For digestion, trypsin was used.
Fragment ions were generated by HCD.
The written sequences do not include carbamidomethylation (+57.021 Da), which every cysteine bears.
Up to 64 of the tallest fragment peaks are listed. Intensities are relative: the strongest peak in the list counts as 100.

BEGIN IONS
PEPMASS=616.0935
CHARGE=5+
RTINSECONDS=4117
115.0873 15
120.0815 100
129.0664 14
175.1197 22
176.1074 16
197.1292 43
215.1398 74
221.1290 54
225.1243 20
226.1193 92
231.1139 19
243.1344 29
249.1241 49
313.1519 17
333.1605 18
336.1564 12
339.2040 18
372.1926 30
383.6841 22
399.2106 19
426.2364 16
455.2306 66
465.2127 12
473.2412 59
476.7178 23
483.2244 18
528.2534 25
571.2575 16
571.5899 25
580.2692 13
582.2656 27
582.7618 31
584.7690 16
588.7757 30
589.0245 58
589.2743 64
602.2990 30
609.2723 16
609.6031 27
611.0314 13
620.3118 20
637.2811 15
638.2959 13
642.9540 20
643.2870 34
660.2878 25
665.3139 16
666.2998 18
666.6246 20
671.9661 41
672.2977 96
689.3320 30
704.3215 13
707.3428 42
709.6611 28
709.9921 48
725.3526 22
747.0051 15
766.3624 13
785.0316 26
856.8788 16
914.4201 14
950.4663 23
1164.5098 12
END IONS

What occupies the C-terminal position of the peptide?
Arginine, R.

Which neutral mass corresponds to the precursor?
3075.431 Da, from (m/z − 1.00728) × 5.

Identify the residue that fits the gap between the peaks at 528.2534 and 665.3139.
The distance between the peaks is 137.0605, which fits the residue mass of histidine (H), 137.0589.

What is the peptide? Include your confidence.
* EIFTFSPQISTNGPEHQPNGETHESHR 0.90

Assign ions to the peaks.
{"175.1197": "y1 +R", "399.2106": "y3 +SH", "528.2534": "y4 +E", "665.3139": "y5 +H", "333.1605": "y5^2+", "766.3624": "y6 +T", "383.6841": "y6^2+", "476.7178": "y8^2+ +GE", "582.2656": "y10^2+ +PN", "571.2575": "y15^3+", "609.2723": "y16^3+ +N", "642.9540": "y17^3+ +T", "671.9661": "y18^3+ +S", "709.6611": "y19^3+ +I", "243.1344": "b2 +EI", "725.3526": "b6", "950.4663": "b8 +PQ", "225.1243": "b2-H2O", "372.1926": "b3-H2O", "473.2412": "b4-H2O", "620.3118": "b5-H2O", "707.3428": "b6-H2O", "215.1398": "a2", "313.1519": "int SPQ", "336.1564": "int TFS", "339.2040": "int PQI", "426.2364": "int SPQI", "483.2244": "int FTFS", "589.2743": "int PEHQP", "120.0815": "Imm-F", "571.5899": "y15^3+ isotope", "582.7618": "y10^2+ isotope", "609.6031": "y16^3+ isotope", "643.2870": "y17^3+ isotope", "672.2977": "y18^3+ isotope", "709.9921": "y19^3+ isotope"}

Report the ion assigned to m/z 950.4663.
At m/z 950.4663 the ion is b8, which denotes the first 8 residues (EIFTFSPQ), charge 1+.

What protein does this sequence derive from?
Calcium-activated chloride channel regulator 2 (CLCA2, Q9UQC9), residues 835 to 861.